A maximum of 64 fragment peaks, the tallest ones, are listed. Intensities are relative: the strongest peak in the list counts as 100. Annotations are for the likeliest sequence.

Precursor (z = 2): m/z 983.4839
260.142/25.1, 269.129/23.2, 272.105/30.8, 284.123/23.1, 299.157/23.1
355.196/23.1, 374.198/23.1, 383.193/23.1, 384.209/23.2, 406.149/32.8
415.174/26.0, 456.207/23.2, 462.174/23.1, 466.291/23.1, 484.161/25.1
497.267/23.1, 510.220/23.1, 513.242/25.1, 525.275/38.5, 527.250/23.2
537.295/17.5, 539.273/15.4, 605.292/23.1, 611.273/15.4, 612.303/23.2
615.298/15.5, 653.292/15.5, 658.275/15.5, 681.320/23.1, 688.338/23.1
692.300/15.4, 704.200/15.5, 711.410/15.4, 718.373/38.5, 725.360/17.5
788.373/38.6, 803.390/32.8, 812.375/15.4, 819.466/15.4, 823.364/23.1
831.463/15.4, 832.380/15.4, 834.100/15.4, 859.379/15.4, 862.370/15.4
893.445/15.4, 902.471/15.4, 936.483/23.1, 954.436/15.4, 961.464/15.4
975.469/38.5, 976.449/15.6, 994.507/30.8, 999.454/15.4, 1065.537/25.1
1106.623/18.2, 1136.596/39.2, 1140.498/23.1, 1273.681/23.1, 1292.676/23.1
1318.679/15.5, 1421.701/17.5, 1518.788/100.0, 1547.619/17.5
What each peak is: 272.105 [b3-H2O], 284.123 [internal PEG], 383.193 [internal PEGV], 718.373 [y7], 812.375 [b9-H2O], 831.463 [y8], 954.436 [b11-H2O], 994.507 [y9], 1065.537 [y10], 1136.596 [y11], 1292.676 [y13], 1421.701 [y14], 1518.788 [y15]
Proposed sequence: GMTASPEGVAAYLSENAGKL (prob. 90%)
PTMs: none; Molecular formula: C84H136N22O30S; Calculated mass: 1964.9513 Da; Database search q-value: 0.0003; Observed mass: 1964.953 Da; Residues whose order the peaks leave open: G1-S5, G8-V9, S14-L20

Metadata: Conditions of this sample: organism: marine sediment microbial community; material: marine sediment proteome. The proteins had been digested by trypsin. Recorded on TripleTOF 5600.